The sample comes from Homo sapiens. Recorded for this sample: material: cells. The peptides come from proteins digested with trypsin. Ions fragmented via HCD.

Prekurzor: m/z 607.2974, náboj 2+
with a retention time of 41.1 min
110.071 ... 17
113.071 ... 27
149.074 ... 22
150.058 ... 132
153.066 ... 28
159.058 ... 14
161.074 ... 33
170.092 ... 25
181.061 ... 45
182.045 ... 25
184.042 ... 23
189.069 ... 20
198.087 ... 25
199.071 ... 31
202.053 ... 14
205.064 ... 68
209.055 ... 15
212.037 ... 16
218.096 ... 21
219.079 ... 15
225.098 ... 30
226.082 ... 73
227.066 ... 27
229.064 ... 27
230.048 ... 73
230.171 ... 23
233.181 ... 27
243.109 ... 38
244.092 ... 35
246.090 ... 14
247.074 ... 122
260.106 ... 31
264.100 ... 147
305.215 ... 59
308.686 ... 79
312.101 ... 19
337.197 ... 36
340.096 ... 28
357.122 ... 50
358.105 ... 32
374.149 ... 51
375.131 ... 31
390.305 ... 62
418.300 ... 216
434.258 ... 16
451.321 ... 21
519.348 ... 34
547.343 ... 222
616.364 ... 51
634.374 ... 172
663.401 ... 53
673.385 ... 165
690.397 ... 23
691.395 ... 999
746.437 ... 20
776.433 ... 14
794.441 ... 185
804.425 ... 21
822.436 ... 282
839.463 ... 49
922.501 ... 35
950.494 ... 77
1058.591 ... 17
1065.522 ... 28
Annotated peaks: 150.058 y1 +M, 264.100 y2 +N, 418.300 b1 +[TMTpro]-L, 547.343 b2 +E, 634.374 b3 +S, 691.395 b4 +G, 822.436 b5 +M, 950.494 b6 +Q, 246.090 y2-H2O, 247.074 y2-NH3, 374.149 y3-H2O, 375.131 y3-NH3, 616.364 b3-H2O, 673.385 b4-H2O, 804.425 b5-H2O, 390.305 a1, 519.348 a2, 663.401 a4, 794.441 a5, 922.501 a6, 161.074 int. GM-CO, 189.069 int. GM, 243.109 int. QN, 260.106 int. MQ, 305.215 tag ion
Candidate: [TMTpro]-LESGMQNM
Chance of being right: 99%
Also possible: nothing close
Mods: a TMTpro tag on the N-terminus
Calculated monoisotopic mass: 1212.5803 Da
Mass error: -0.1 ppm
Share of listed intensity explained: 73%
Bonds covered: 7 of 7
Taxon: Homo sapiens